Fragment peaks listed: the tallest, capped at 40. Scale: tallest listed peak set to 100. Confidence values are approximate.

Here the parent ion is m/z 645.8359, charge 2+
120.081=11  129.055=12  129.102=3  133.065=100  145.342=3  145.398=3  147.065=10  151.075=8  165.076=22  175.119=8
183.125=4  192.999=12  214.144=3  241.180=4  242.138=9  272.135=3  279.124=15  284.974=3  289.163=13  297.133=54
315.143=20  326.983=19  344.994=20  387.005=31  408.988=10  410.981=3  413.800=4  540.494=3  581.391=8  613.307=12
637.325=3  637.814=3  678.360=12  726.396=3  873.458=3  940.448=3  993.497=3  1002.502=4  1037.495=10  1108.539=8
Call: (+26.02)-RAPFDLFENR 0.85; anything else 0.15
Backbone bonds with an ion: 8 of 9
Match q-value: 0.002
From protein: Heat shock protein HSP 90-alpha (HSP90AA1, P07900)
Protein positions: 346-355
Order not shown by the fragments: F4-D5
Identified fragments:
289.163 y2
678.360 y5
613.307 b5
120.081 imm F
1037.495 y8
175.119 y1
1108.539 y9
1002.502 b8
183.125 b1
637.325 parent-NH3 2+
873.458 b7
940.448 y7
272.135 y2-NH3
726.396 b6

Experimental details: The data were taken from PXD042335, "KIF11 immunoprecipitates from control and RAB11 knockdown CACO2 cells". The biological material was derived from Homo sapiens. The peptides come from proteins digested with trypsin. For these measurements the instrument was Q Exactive HF and fragmentation was done by HCD.